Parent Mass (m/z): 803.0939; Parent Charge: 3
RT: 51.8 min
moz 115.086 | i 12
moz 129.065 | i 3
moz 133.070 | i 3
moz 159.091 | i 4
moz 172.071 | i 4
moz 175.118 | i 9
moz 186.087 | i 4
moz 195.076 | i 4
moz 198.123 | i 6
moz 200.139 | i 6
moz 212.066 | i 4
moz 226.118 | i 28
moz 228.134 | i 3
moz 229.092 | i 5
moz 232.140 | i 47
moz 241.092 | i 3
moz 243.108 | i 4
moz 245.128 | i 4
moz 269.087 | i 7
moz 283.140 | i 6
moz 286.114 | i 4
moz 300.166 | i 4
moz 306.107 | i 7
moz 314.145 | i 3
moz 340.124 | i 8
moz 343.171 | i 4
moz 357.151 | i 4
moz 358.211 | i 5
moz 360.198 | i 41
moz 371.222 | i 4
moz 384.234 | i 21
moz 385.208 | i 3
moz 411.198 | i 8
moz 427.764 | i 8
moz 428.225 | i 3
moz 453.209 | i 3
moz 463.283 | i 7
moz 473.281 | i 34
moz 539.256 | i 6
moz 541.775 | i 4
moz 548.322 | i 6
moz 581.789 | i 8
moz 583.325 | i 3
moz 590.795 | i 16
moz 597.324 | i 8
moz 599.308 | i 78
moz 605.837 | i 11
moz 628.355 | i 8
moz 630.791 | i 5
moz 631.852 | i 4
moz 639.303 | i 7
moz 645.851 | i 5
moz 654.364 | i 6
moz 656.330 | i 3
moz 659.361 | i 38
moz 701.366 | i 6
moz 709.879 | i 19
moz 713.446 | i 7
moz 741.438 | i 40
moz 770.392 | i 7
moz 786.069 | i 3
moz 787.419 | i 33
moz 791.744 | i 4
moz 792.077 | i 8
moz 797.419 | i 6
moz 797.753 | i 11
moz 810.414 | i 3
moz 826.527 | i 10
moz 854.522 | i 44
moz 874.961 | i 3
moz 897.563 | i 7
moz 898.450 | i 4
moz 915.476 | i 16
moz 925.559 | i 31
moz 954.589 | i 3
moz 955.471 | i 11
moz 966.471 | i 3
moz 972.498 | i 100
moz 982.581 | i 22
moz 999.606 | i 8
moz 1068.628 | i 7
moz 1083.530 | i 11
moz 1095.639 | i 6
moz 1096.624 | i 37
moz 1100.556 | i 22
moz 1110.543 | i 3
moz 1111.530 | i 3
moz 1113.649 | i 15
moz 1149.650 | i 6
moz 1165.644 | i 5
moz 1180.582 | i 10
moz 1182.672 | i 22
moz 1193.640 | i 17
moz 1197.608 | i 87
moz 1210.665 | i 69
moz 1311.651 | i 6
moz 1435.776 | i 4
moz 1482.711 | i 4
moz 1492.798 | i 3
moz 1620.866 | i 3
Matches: {"NLRPFLLAGNNPQGQQWLQGR": 0.50, "NLRPFLIAGNNPQGQQWLQGR": 0.50}
Precursor neutral mass: 2406.260 Da
Labelled peaks for the leading candidate: 972.498 -> y8, 1197.608 -> y10, 599.308 -> y10^2+, 1210.665 -> b11, 232.140 -> y2, 854.522 -> b7, 360.198 -> y3, 741.438 -> b6, 659.361 -> y5, 1096.624 -> b10, 473.281 -> y4, 787.419 -> y6, 925.559 -> b8, 226.118 -> int PQ, 1100.556 -> y9, 982.581 -> b9, 1182.672 -> a11, 384.234 -> b3, 709.879 -> b13-NH3^2+, 1193.640 -> b11-NH3, 590.795 -> y10-NH3^2+, 915.476 -> y7, 605.837 -> b11^2+, 1083.530 -> y9-NH3, 955.471 -> y8-NH3, 797.753 -> parent-NH3^3+ 13C, 826.527 -> a7, 1180.582 -> y10-NH3, 175.118 -> y1, 597.324 -> b11-NH3^2+, 411.198 -> int PQGQ, 628.355 -> b5, 427.764 -> b7^2+, 463.283 -> b8^2+, 897.563 -> a8, 770.392 -> y6-NH3, 713.446 -> a6, 1068.628 -> a10, 198.123 -> int PQ-CO, 200.139 -> a2, 797.419 -> parent-NH3^3+, 283.140 -> int PQG, 654.364 -> b12^2+, 1311.651 -> y11, 539.256 -> int PQGQQ, 358.211 -> int PFL, 229.092 -> int NN, 645.851 -> b12-NH3^2+, 245.128 -> int PF, 159.091 -> W immonium, 1435.776 -> b13, 898.450 -> y7-NH3, 357.151 -> int AGNN, 243.108 -> int AGN, 343.171 -> y3-NH3, 286.114 -> int GNN, 371.222 -> b6^2+, 172.071 -> int GN, 1482.711 -> y13, 186.087 -> int QG, 314.145 -> int QGQ, 656.330 -> y11^2+, 129.065 -> int AG, 874.961 -> b16^2+, 1492.798 -> b14, 1620.866 -> b15, 428.225 -> int QWL, 954.589 -> a9, 228.134 -> b2

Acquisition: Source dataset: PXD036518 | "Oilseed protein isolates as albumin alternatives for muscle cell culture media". Recorded for this sample: organism: Brassica napus; material: rapeseed protein isolate; extract: alkaline extraction, acid precipitation, soluble at pH 7.2, ultrafiltration 3 kDa. Enzymatic digestion was performed using trypsin. Instrument: Orbitrap Exploris 480, HCD.